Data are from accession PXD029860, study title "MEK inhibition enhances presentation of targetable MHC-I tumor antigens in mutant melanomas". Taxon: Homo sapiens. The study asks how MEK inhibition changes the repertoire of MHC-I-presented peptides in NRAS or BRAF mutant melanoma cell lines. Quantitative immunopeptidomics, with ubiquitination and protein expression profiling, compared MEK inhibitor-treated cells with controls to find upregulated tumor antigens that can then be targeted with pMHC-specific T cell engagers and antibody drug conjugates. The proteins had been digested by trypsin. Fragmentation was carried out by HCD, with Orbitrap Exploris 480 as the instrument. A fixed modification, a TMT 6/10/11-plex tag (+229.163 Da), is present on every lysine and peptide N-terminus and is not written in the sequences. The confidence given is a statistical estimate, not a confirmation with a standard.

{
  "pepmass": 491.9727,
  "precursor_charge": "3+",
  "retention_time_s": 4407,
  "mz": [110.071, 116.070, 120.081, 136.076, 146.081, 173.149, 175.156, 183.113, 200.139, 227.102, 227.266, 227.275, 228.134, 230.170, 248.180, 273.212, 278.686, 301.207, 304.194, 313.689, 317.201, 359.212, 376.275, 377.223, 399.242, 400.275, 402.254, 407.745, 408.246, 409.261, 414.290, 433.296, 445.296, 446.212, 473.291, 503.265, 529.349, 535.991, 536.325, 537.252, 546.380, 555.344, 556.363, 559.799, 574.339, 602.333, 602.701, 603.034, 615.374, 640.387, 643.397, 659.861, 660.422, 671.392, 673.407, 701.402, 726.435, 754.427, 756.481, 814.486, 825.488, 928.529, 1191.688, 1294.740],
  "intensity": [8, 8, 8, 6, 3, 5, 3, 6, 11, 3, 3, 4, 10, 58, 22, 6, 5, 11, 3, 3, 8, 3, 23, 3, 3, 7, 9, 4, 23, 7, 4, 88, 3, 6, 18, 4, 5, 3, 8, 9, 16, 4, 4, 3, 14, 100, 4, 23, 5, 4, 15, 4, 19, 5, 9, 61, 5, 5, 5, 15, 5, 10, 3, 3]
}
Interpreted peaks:
200.14	int LN-CO
228.13	int LN
230.17	intact tag
273.21	a1
301.21	b1
376.28	y1
402.25	b2
433.30	y2
445.30	a3
473.29	b3
529.35	y3-NH3
546.38	y3
574.34	a4
602.33	b4
643.40	y4-NH3
660.42	y4
673.41	a5
701.40	b5
756.48	y5-NH3
814.49	b6
928.53	b7
Ranked matches: {"ATAEVLNIGK": "near certain"}
Theoretical neutral mass: 1472.8968 Da; Explained intensity: 66%; Source protein: Bifunctional phosphoribosylaminoimidazole carboxylase/phosphoribosylaminoimidazole succinocarboxamide synthetase (PAICS, P22234); Residues: 2-11; Observed mass: 1472.896 Da; Stretches of unproven order: none